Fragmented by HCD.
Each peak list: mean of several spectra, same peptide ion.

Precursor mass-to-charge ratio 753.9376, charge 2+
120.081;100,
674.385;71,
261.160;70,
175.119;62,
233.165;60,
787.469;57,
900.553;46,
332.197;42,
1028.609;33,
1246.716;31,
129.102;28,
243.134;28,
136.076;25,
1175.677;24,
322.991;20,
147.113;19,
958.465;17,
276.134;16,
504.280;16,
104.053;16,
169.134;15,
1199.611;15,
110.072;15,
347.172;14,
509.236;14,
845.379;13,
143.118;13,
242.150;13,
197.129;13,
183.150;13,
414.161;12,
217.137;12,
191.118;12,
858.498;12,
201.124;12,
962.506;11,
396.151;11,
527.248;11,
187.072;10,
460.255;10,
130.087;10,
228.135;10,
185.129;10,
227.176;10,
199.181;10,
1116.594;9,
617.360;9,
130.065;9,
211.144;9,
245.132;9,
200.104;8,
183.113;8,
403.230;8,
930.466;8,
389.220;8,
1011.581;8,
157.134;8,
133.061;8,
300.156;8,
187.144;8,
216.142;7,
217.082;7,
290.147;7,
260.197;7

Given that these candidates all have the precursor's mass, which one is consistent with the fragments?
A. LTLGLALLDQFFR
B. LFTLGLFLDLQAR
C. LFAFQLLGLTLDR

C
b and y ions matched to peaks: 1 for A, 3 for B and 13 for C.

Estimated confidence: very high
Peak identities:
* 120.08 = F immonium
* 175.12 = y_1
* 199.18 = internal LL-CO
* 227.18 = internal LL
* 233.17 = a_2
* 242.15 = internal QL
* 261.16 = b_2
* 276.13 = internal FQ
* 290.15 = y_2
* 332.20 = b_3
* 347.17 = internal AFQ
* 389.22 = internal FQL
* 403.23 = y_3
* 460.26 = internal AFQL
* 504.28 = y_4
* 617.36 = y_5
* 674.39 = y_6
* 787.47 = y_7
* 900.55 = y_8
* 1011.58 = y_9-NH3
* 1028.61 = y_9
* 1175.68 = y_10
* 1246.72 = y_11